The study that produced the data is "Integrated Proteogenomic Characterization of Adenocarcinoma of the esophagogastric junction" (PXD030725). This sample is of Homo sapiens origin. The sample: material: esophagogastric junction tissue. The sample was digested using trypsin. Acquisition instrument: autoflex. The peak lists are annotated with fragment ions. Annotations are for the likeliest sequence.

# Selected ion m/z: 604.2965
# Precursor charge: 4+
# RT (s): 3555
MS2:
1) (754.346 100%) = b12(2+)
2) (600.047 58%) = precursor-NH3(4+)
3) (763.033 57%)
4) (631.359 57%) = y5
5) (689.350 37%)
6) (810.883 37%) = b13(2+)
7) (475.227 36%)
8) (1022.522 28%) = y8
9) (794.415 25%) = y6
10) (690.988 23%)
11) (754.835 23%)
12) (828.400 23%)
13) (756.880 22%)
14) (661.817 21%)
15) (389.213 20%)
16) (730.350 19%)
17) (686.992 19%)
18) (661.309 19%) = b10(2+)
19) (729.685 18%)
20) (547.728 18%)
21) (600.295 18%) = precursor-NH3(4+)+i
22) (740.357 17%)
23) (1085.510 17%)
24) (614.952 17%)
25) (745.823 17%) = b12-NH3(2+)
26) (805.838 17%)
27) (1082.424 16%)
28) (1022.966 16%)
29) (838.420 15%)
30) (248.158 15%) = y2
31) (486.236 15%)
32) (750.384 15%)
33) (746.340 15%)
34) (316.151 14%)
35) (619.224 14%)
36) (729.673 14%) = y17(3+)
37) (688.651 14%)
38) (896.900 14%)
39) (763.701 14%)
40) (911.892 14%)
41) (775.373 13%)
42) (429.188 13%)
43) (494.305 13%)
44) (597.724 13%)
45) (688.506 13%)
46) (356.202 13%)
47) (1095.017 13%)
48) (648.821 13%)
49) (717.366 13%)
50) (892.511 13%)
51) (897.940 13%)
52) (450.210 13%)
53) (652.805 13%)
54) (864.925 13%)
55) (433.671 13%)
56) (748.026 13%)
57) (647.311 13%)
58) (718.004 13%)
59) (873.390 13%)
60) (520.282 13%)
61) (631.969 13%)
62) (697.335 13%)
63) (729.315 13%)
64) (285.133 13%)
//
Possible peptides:
1. KVEQC(+57.02)RDEYLADLYHFVTK - 90%
Modified residues: carbamidomethylation on C5; Formula: C108H164N28O33S; Calculated monoisotopic mass: 2413.1736 Da; Share of listed intensity explained: 30%; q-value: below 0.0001; Stretches of unproven order: K1-V2, E3-L10, H15-V17, T18-K19